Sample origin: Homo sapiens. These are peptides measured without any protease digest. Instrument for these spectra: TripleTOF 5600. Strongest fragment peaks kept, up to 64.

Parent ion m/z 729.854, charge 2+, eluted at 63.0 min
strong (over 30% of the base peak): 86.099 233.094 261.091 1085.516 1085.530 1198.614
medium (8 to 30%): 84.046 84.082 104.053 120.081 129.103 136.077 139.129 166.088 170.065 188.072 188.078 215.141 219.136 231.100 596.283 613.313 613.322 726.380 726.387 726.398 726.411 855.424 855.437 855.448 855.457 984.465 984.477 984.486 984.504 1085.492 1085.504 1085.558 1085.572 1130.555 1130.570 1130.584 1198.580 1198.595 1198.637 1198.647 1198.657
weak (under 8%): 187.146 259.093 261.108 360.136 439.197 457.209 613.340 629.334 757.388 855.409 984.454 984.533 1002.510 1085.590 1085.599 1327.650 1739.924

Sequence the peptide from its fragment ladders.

The precursor sits at m/z 729.854 with charge 2+, so the neutral mass is 1457.693 Da.

y ladder as read from the C-terminus, with water plus a proton (19.018) as the base:
y1 166.088: +147.070 = F
y3 457.209: +291.121 = tentatively Q + Y, order unknown
y4 613.313: +156.104 = R
y5 726.398: +113.085 = L/I
y6 855.437: +129.039 = E
y7 984.477: +129.040 = E
y8 1085.530: +101.053 = T
y9 1198.614: +113.084 = L/I
y10 1327.650: +129.036 = E
Delta (MH+ - last y): 131.05 = M

The b ladder begins at 1.007 (a proton) and is read from the N-terminus:
b2 261.091: +260.084 = tentatively E + M, order unknown
b ion 1002.510: +741.419 = a gap, left open
b ion 1130.555: +128.045 = Q
Going from the last b ion to the whole peptide (MH+ minus water): 310.14 = tentatively F + Y, order unknown

Given the precursor mass, the b ion at 1130.555 and the y ion at 166.088 break bonds that are 163.07 apart: Y

The match is the peptide MEITEELRQYF. Its calculated mass is 1457.686 Da. Caveat: nothing in these steps tells L from I.

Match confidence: 0.99
Ions assigned: 84.046: immonium E-H2O | 86.099: immonium L/I | 104.053: immonium M | 120.081: immonium F | 136.077: immonium Y | 166.088: y_1 | 187.146: internal IT-CO | 215.141: internal IT | 231.100: internal TE | 233.094: a_2 | 259.093: internal EE | 261.091: b_2 | 439.197: y_3-H2O | 457.209: y_3 | 596.283: y_4-NH3 | 613.313: y_4 | 726.398: y_5 | 855.437: y_6 | 984.477: y_7 | 984.486: b_8-H2O | 1002.510: b_8 | 1085.530: y_8 | 1130.555: b_9 | 1198.614: y_9 | 1327.650: y_10